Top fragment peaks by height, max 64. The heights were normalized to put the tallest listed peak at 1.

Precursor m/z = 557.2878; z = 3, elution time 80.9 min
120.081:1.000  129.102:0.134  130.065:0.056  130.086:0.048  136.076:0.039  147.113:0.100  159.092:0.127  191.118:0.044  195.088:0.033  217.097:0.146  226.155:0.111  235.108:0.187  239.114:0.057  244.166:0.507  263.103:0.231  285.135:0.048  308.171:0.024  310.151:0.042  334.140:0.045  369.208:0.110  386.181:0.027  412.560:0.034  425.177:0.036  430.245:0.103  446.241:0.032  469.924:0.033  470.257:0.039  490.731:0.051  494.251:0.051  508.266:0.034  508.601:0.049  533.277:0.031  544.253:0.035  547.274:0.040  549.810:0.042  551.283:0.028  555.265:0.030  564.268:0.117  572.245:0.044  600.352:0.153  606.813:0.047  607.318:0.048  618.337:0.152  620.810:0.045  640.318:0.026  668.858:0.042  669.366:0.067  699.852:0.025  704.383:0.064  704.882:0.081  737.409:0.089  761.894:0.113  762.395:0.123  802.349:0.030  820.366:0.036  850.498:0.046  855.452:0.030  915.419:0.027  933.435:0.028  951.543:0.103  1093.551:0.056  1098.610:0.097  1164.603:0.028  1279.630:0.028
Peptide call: FDATHFTLHGLWPK, 99%
Bonds covered: 13 of 13
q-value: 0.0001
Order not fixed by the main ion series: none
Matched peaks:
120.081: imm. F
129.102: y1-H2O+
130.086: y1-NH3+
147.113: y1+
159.092: imm. W
195.088: internal-HG
226.155: y2-H2O+
235.108: a2+
239.114: internal-TH
244.166: y2+
263.103: b2+
285.135: internal-HF
308.171: internal-LHG
310.151: internal-ATH
334.140: b3+
369.208: y6++
386.181: internal-THF
425.177: internal-DATH
430.245: y3+
446.241: y11+++
469.924: y12+++
470.257: y12+++ isotope
494.251: internal-HGLW
508.266: y13+++
508.601: y13+++ isotope
544.253: a5+
549.810: y9++
551.283: precursor-H2O+++
555.265: b10-H2O++
564.268: b10++
572.245: b5+
600.352: y5+
618.337: y10++
620.810: b11++
668.858: y11++
704.383: y12++
704.882: y12++ isotope
737.409: y6+
761.894: y13++
762.395: y13++ isotope
802.349: b7-H2O+
820.366: b7+
850.498: y7+
951.543: y8+
1098.610: y9+

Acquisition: Sample source (organism): Methylocystis hydrogenophila. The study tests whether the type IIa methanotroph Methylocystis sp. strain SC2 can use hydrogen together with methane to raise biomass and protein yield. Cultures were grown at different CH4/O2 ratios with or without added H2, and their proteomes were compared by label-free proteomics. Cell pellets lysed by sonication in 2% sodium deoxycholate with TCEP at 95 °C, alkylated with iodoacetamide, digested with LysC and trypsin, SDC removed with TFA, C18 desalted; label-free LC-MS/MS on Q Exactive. Recorded for this sample: strain: SC2; material: cells. Peptides were generated by digestion with trypsin. Acquired on Q Exactive.